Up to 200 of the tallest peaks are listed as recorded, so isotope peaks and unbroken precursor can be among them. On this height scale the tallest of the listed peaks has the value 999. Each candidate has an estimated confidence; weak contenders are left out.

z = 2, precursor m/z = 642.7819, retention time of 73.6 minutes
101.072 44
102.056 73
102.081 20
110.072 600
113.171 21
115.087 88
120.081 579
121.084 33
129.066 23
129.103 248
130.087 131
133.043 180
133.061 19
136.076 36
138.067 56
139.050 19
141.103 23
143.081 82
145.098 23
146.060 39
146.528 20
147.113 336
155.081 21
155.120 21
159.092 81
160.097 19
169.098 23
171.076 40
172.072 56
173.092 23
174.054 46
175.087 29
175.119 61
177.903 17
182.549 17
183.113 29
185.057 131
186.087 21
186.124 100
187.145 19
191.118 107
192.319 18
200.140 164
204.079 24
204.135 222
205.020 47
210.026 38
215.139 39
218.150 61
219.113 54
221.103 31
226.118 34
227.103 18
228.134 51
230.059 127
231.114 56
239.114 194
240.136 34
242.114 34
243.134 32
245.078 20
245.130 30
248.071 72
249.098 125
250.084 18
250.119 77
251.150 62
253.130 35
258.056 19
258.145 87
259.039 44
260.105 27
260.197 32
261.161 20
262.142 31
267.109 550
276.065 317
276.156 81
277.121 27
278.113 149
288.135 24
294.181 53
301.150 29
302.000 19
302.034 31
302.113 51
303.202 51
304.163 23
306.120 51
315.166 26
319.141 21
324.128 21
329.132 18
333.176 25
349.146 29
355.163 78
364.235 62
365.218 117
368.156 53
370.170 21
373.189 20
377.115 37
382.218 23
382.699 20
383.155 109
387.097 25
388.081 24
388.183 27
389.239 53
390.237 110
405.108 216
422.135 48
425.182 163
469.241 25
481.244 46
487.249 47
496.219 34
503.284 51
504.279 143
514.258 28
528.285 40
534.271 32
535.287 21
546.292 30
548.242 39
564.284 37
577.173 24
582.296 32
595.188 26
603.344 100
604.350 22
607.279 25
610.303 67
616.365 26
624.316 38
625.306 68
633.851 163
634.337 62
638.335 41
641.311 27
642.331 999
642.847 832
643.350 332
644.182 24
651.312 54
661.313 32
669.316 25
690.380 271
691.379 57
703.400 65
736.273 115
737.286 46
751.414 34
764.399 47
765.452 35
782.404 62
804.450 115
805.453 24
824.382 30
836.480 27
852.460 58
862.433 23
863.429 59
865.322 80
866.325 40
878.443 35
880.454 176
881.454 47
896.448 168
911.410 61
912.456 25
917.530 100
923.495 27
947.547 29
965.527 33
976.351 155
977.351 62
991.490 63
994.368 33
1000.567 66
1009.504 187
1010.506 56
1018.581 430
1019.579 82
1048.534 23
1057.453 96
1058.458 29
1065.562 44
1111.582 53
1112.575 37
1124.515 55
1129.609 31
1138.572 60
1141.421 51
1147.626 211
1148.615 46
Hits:
#1 C(+57.02)DEW(+3.99)SVNSVGK - probable, 90%
Protein: Serotransferrin (TF, P02787); Position in protein: 374-384; Residues whose order the peaks leave open: none
Ion assignments:
* 102.06 = imm. E
* 129.10 = y1-H2O
* 130.09 = y1-NH3
* 133.04 = a1
* 147.11 = y1
* 159.09 = imm. W
* 160.10 = imm. W isotope
* 186.12 = y2-H2O
* 204.14 = y2
* 248.07 = a2
* 258.06 = b2-H2O
* 276.07 = b2
* 301.15 = internal-SVN
* 303.20 = y3
* 377.12 = a3
* 387.10 = b3-H2O
* 388.18 = internal-SVNS
* 390.24 = y4
* 405.11 = b3
* 487.25 = y5-NH3
* 504.28 = y5
* 577.17 = b4-H2O
* 595.19 = b4
* 603.34 = y6
* 604.35 = y6 isotope
* 690.38 = y7
* 691.38 = y7 isotope
* 862.43 = y8-H2O
* 863.43 = y8-NH3
* 880.45 = y8
* 881.45 = y8 isotope
* 991.49 = y9-H2O
* 1009.50 = y9
* 1010.51 = y9 isotope
* 1124.52 = y10

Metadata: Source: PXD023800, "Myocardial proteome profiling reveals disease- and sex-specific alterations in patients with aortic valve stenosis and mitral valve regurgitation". The sample was taken from Homo sapiens. Conditions of this sample: run type: pooled QC; method: Q Exactive HF-X, label-free data-dependent acquisition, unfractionated. Protein digestion was performed with trypsin. Fragmentation was done with HCD.